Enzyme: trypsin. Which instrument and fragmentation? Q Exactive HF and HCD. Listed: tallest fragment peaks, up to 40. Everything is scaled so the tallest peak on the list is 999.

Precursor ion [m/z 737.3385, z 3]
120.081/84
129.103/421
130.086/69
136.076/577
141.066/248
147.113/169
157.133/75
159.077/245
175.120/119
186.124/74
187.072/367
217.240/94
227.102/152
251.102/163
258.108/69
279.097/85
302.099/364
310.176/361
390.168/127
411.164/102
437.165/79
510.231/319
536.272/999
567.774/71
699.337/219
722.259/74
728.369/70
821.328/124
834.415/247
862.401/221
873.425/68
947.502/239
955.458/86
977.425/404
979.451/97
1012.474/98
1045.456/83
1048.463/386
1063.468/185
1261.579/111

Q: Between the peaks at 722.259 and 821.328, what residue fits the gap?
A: Observed difference: 99.069. Matching residue: valine (V). Residue mass: 99.068.

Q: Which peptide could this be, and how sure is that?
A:
1. ADDYEQVKNVADYYPEYK (0.99)

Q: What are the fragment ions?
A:
- y1-H2O, 129.10
- y1-NH3, 130.09
- imm. Y, 136.08
- y1, 147.11
- a2, 159.08
- b2, 187.07
- int. PE, 227.10
- int. DY-CO, 251.10
- int. EQ, 258.11
- int. DY, 279.10
- b3, 302.10
- y2, 310.18
- int. YPE, 390.17
- y4, 536.27
- y5, 699.34
- b6, 722.26
- b7, 821.33
- y6, 862.40
- y14++, 873.43
- y7, 977.43
- y16++, 1012.47
- b9-H2O, 1045.46
- y8, 1048.46
- b9, 1063.47
- y10, 1261.58

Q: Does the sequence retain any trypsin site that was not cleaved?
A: 1 left uncut: after K8.

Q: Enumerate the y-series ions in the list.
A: y1, y2, y4, y5, y6, y7, y8, y10, y14 and y16.

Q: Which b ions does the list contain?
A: b2, b3, b6, b7 and b9.